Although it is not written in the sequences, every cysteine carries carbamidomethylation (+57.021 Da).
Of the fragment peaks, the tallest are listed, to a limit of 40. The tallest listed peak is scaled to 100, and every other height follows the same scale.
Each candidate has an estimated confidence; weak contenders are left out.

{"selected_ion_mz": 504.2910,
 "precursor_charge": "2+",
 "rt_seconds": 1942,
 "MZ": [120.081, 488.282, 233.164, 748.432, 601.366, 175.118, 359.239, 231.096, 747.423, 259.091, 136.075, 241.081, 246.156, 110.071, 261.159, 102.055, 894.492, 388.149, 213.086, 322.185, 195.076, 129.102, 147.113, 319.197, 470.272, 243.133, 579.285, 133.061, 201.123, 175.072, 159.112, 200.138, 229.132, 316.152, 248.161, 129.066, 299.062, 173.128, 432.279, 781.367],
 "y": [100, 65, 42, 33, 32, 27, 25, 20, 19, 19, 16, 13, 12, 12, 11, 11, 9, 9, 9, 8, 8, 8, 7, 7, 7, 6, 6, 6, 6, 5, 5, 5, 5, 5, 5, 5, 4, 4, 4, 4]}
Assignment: IFSDIIATK (almost certain, 99%)
PTMs: none; Chemical formula: C47H78N10O14; Calculated monoisotopic mass: 1006.5699 Da; Share of listed intensity explained: 37%; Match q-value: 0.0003; Observed mass: 1006.567 Da; Residues the ladder does not order: S3-I5
Peak identities: 120.081 (F immonium), 129.102 (y1-H2O), 147.113 (y1), 233.164 (a2), 248.161 (y2), 261.159 (b2), 316.152 (internal-SDI), 319.197 (y3), 322.185 (y6-NH3++), 432.279 (y4), 747.423 (y7), 894.492 (y8)

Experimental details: The biological source of the sample is Arabidopsis thaliana. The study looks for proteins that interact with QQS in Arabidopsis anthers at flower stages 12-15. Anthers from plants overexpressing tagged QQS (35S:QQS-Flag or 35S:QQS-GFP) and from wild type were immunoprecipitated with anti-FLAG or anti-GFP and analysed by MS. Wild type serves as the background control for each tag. The sample: material: anthers; time: flower stage 12-15; genotype: wild type; extract: anti-FLAG immunoprecipitation. The sample was digested using trypsin. Peptides were fragmented with HCD and the spectra were recorded on LTQ.